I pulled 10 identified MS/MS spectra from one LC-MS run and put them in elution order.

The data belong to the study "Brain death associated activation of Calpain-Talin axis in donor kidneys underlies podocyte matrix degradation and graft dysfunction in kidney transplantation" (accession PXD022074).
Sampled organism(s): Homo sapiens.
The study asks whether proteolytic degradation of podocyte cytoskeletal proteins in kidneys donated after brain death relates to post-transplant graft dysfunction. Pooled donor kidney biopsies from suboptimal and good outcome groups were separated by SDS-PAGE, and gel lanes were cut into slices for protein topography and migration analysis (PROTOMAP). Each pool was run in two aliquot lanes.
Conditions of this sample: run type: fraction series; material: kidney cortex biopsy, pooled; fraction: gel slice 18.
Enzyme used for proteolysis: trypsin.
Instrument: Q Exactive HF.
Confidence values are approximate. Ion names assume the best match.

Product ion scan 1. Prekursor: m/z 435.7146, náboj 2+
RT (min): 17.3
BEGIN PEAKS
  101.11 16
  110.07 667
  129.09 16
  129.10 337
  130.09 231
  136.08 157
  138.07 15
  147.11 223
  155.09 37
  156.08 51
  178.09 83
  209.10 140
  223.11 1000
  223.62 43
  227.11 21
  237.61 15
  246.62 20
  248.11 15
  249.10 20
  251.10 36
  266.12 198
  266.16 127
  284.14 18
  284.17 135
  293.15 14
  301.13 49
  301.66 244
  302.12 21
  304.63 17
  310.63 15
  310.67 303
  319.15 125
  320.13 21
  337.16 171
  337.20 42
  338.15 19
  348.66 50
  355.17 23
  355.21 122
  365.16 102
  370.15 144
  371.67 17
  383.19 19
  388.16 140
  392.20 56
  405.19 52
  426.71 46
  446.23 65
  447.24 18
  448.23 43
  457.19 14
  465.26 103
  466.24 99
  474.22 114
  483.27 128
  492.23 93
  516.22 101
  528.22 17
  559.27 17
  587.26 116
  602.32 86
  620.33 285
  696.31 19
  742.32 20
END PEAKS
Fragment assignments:
* 147.11 = y1 +K
* 284.17 = y2 +H
* 355.21 = y3 +A
* 483.27 = y4 +Q
* 620.33 = y5 +H
* 310.67 = y5^2
* 392.20 = y6^2 +Y
* 251.10 = b2 +SY
* 388.16 = b3 +H
* 516.22 = b4 +Q
* 587.26 = b5 +A
* 129.10 = y1-H2O
* 130.09 = y1-NH3
* 266.16 = y2-H2O
* 337.20 = y3-H2O
* 465.26 = y4-H2O
* 466.24 = y4-NH3
* 370.15 = b3-H2O
* 223.11 = a2
* 426.71 = p-H2O^2
* 209.10 = internal AH
* 266.12 = internal HQ
* 301.13 = internal YH
* 337.16 = internal HQA
* 474.22 = internal HQAH
* 101.11 = K immonium
* 110.07 = H immonium
* 136.08 = Y immonium
Match: SYHQAHK (very strong, 99%)
Calculated mass: 869.4144 Da
Share of listed intensity explained: 78%
Protein's organism: Homo sapiens

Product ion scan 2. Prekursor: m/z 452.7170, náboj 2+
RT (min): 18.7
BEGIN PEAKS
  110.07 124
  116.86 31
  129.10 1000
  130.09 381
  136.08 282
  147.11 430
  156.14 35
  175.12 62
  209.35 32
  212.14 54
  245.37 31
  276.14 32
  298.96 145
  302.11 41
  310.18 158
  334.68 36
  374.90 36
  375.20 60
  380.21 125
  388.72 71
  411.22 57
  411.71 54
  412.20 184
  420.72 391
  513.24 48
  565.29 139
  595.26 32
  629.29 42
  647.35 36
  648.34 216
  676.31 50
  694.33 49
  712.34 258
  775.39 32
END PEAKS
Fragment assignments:
* 147.11 = y1 +K
* 310.18 = y2 +Y
* 411.22 = y3 +T
* 629.29 = y5 +M(ox)A
* 276.14 = b2 +KM(ox)
* 595.26 = b5 +M(ox)AT
* 129.10 = y1-H2O
* 130.09 = y1-NH3
* 565.29 = y5-CH4SO
* 712.34 = y6-CH4SO
* 212.14 = b2-CH4SO
* 420.72 = p-CH4SO^2
* 136.08 = Y immonium
Match: KM(ox)M(ox)ATYK (very strong, 99%)
Calculated mass: 903.4194 Da
Share of listed intensity explained: 69%
Protein's organism: Homo sapiens

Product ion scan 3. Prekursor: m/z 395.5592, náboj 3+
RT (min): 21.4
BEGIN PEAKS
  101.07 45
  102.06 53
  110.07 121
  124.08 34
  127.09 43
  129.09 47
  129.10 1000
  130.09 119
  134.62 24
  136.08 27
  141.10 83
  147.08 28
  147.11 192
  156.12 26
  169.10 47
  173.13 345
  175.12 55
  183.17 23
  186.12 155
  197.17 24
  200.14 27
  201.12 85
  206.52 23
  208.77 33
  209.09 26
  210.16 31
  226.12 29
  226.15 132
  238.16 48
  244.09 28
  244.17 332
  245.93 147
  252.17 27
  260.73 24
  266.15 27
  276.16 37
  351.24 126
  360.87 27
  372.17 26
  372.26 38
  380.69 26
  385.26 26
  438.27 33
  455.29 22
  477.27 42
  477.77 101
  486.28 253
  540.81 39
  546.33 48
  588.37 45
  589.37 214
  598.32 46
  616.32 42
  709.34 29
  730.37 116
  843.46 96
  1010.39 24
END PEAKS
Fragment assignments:
* 147.11 = y1 +K
* 244.17 = y2 +P
* 372.26 = y3 +K
* 616.32 = y5 +ED
* 730.37 = y6 +N
* 843.46 = y7 +L
* 486.28 = y8^2 +K
* 455.29 = b4
* 129.10 = y1-H2O
* 130.09 = y1-NH3
* 226.15 = y2-H2O
* 598.32 = y5-H2O
* 477.27 = y8-H2O^2
* 477.77 = y8-NH3^2
* 438.27 = b4-NH3
* 186.12 = a2
* 102.06 = E immonium
Match: NVKLNEDKPK (very strong, 99%)
Calculated mass: 1183.6561 Da
Share of listed intensity explained: 56%
Protein's organism: Homo sapiens

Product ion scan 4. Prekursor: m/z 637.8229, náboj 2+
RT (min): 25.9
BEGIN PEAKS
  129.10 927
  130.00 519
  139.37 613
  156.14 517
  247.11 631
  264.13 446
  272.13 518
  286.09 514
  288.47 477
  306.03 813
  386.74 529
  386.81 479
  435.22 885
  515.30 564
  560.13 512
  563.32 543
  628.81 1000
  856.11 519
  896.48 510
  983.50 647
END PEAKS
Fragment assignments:
* 435.22 = y5
* 563.32 = y6 +K
* 896.48 = y9 +GYL
* 983.50 = y10 +S
* 129.10 = y1-H2O
* 264.13 = a2
* 628.81 = p-H2O^2
Match: QYSGYLKGSGSK (strong, 90%)
Calculated mass: 1273.6303 Da
Share of listed intensity explained: 41%
Protein's organism: Homo sapiens

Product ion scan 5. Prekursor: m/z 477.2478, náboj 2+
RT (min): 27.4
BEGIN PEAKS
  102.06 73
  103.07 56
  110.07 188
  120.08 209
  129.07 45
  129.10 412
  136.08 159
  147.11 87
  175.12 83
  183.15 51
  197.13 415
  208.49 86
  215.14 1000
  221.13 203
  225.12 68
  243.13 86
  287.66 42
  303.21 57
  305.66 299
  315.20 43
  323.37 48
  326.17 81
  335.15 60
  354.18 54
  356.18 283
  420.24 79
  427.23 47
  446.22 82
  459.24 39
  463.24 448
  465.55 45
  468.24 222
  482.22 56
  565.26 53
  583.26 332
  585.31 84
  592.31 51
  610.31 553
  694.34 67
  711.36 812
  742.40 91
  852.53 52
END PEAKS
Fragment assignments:
* 147.11 = y1 +K
* 303.21 = y2 +R
* 463.24 = y3 +C(cam)
* 610.31 = y4 +F
* 305.66 = y4^2
* 711.36 = y5 +T
* 356.18 = y5^2
* 243.13 = b2 +EL
* 129.10 = y1-H2O
* 446.22 = y3-NH3
* 225.12 = b2-H2O
* 326.17 = b3-H2O
* 102.06 = a1
* 215.14 = a2
* 468.24 = p-H2O^2
* 565.26 = internal TFC(cam)R
* 120.08 = F immonium
Match: ELTFC(cam)RK (very strong, 99%)
Calculated mass: 952.4800 Da
Share of listed intensity explained: 66%
Protein's organism: Homo sapiens

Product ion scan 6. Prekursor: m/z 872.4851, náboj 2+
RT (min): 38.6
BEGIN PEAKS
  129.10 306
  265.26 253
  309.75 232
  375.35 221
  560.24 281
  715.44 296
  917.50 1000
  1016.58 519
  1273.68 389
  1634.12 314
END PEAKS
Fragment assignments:
* 715.44 = y6
* 917.50 = y8 +SD
* 1016.58 = y9 +V
* 1273.68 = y11 +EQ
Match: KLTQEQVSDSQVLIR (strong, 90%)
Calculated mass: 1742.9527 Da
Share of listed intensity explained: 58%
Protein's organism: Homo sapiens

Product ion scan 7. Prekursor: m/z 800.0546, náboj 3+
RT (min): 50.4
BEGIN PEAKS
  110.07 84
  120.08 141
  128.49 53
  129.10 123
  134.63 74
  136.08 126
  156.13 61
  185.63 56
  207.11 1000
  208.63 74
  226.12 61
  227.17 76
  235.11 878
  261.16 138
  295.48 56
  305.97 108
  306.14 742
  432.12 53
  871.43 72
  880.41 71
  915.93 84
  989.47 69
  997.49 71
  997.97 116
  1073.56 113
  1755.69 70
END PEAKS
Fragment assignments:
* 261.16 = y2 +NK
* 880.41 = y15^2
* 915.93 = y16^2 +A
* 997.49 = y17^2 +Y
* 235.11 = b2 +SF
* 306.14 = b3 +A
* 129.10 = y1-H2O
* 871.43 = y15-H2O^2
* 207.11 = a2
* 110.07 = H immonium
* 120.08 = F immonium
* 136.08 = Y immonium
Match: SFAVYAATATEKSEWMNHINK (strong, 90%)
Calculated mass: 2397.1423 Da
Share of listed intensity explained: 77%
Protein's organism: Homo sapiens

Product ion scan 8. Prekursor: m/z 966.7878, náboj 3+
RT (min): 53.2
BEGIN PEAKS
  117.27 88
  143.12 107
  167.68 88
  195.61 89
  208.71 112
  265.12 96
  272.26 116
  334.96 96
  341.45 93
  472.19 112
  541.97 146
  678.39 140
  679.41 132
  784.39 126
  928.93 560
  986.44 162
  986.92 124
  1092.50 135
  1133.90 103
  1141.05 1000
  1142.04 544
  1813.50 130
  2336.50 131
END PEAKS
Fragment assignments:
* 678.39 = y5
* 784.39 = y13^2
* 928.93 = y15^2 +C(cam)E
* 986.44 = y16^2 +D
* 1092.50 = y18^2 +LV
* 1141.05 = y19^2 +P
* 472.19 = b5-NH3
* 143.12 = a2
Match: GIGM(ox)NEPLVDC(cam)EGYPRSDVDLYQVR (strong, 90%)
Calculated mass: 2897.3324 Da
Share of listed intensity explained: 53%
Protein's organism: Homo sapiens

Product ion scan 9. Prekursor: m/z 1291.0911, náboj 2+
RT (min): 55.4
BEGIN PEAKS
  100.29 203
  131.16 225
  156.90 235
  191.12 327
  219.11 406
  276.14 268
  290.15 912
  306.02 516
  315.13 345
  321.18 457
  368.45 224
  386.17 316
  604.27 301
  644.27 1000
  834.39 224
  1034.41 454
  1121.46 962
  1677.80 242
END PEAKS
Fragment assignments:
* 321.18 = y3 +SSK
* 644.27 = y5 +C(cam)Y
* 1034.41 = y8 +FQD
* 1121.46 = y9 +S
* 219.11 = b2 +AF
* 290.15 = b3 +A
* 604.27 = b7
* 1677.80 = b16-NH3
* 191.12 = a2
* 315.13 = internal AGAD
Match: AFAAGADIKEMQNLSFQDC(cam)YSSK (strong, 90%)
Calculated mass: 2580.1625 Da
Share of listed intensity explained: 71%
Protein's organism: Homo sapiens

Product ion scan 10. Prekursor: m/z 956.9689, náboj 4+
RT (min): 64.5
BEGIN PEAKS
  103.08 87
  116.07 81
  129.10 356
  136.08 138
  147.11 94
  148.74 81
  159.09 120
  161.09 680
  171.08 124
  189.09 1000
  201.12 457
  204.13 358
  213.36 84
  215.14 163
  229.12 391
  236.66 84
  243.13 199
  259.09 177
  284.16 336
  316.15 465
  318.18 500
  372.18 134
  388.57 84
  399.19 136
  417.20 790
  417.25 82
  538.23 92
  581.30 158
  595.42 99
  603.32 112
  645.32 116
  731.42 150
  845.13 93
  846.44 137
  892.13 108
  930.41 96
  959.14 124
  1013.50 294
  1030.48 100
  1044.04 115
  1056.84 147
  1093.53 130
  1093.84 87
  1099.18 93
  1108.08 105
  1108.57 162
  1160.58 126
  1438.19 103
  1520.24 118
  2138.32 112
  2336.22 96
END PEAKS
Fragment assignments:
* 147.11 = y1 +K
* 204.13 = y2 +G
* 318.18 = y3 +N
* 417.25 = y4 +V
* 603.32 = y5 +W
* 731.42 = y6 +K
* 846.44 = y7 +D
* 1160.58 = y9 +WQ
* 645.32 = y10^2 +E
* 1044.04 = y17^2
* 1108.08 = y18^2 +K
* 1099.18 = y27^3
* 189.09 = b2 +TS
* 417.20 = b4 +LD
* 129.10 = y1-H2O
* 171.08 = b2-H2O
* 284.16 = b3-H2O
* 399.19 = b4-H2O
* 161.09 = a2
* 201.12 = internal SL
* 215.14 = internal LT
* 229.12 = internal LD
* 243.13 = internal IE
* 259.09 = internal EE
* 316.15 = internal SLD
* 136.08 = Y immonium
* 159.09 = W immonium
* 1108.57 = y18^2 13C
Match: TSLDIEEYSDTEVQKNQVLTLEEWQDKWVNGK (strong, 90%)
Calculated mass: 3823.8428 Da
Share of listed intensity explained: 75%
Protein's organism: Homo sapiens